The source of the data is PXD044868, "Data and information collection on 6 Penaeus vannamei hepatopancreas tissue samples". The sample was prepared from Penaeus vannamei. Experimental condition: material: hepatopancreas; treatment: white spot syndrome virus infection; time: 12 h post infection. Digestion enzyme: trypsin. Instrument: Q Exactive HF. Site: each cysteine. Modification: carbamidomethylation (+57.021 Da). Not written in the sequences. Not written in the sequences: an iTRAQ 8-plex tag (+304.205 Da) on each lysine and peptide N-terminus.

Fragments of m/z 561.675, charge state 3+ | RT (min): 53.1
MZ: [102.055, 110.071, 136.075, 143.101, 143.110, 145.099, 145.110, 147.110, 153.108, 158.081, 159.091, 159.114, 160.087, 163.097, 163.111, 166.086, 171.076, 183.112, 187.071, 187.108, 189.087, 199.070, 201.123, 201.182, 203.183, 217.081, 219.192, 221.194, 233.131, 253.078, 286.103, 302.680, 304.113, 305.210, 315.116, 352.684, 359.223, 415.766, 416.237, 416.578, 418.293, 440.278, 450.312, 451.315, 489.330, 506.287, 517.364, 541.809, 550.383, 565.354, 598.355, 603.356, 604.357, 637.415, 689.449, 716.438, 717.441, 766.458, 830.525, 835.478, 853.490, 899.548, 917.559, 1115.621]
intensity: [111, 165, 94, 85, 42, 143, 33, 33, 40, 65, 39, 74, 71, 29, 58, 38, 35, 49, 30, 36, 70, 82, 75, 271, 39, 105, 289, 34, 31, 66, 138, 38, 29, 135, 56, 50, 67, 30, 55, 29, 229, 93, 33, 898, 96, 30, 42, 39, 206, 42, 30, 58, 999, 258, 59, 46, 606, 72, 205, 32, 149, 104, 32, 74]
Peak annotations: 451.315 (y1 +K), 550.383 (y2 +V), 637.415 (y3 +S), 766.458 (y4 +E), 853.490 (y5 +S), 418.293 (b1 +L), 489.330 (b2 +A), 604.357 (b3 +D), 717.441 (b4 +I), 830.525 (b5 +L), 917.559 (b6 +S), 835.478 (y5-H2O), 899.548 (b6-H2O), 1115.621 (b8-H2O), 689.449 (a4), 183.112 (int(LS-H2O)), 187.071 (int(AD)), 187.108 (int(SV)), 189.087 (int(SE-CO)), 199.070 (int(SE-H2O)), 201.123 (int(LS)), 217.081 (int(SE)), 286.103 (int(SES-H2O)), 304.113 (int(SES)), 102.055 (imm. E), 305.210 (whole tag)
Candidate: LADILSESVK
Confidence in the match: almost certain
Modified residues: only the fixed ones; Molecular formula: C61[13C]14H131N17[15N]2O23; Intensity explained: 66%; Bond coverage: 9 of 9; Source protein: Vacuolar-H-ATPase H (C7M84_003171, A0A3R7MBC1); Taxon: Penaeus vannamei; Peptide ends: one end was not made by the enzyme; Residues whose order the peaks leave open: none